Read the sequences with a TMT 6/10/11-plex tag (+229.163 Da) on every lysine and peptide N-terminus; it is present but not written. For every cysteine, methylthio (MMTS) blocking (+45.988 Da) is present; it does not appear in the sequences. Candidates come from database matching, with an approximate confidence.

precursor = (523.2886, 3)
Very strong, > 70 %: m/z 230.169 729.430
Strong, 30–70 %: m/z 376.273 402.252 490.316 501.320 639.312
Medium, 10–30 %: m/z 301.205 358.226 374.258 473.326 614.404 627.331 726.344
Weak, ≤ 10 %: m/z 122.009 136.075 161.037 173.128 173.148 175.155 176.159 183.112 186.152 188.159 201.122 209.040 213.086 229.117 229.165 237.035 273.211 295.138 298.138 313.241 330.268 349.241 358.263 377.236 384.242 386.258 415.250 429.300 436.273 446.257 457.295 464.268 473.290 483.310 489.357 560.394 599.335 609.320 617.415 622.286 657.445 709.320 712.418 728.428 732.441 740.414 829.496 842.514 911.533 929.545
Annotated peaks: 376.27 (y1 +K), 490.32 (y2 +N), 639.31 (y3 +C), 726.34 (y4 +S), 301.21 (b1 +A), 402.25 (b2 +T), 501.32 (b3 +V), 614.40 (b4 +L), 729.43 (b5 +D), 842.51 (b6 +L), 929.55 (b7 +S), 358.26 (y1-H2O), 473.29 (y2-NH3), 622.29 (y3-NH3), 709.32 (y4-NH3), 384.24 (b2-H2O), 483.31 (b3-H2O), 911.53 (b7-H2O), 273.21 (a1), 374.26 (a2), 473.33 (a3), 173.13 (int TV-CO), 183.11 (int TV-H2O), 201.12 (int TV), 209.04 (int SC-CO), 229.12 (int LD), 237.04 (int SC), 230.17 (cleaved tag)
Possible sequences:
1. ATVLDLSCNK [near certain, 99%]
Formula: C61[13C]8H120N14[15N]2O20S2; Precursor error: -4.8 ppm; Matched intensity: 76%; Cleavages seen: 9 of 9; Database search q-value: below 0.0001

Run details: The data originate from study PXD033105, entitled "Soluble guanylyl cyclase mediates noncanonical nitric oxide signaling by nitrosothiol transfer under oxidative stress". Species in the dataset: Mus musculus and Rattus norvegicus. Cleaved with trypsin. Spectrometer: Q Exactive HF.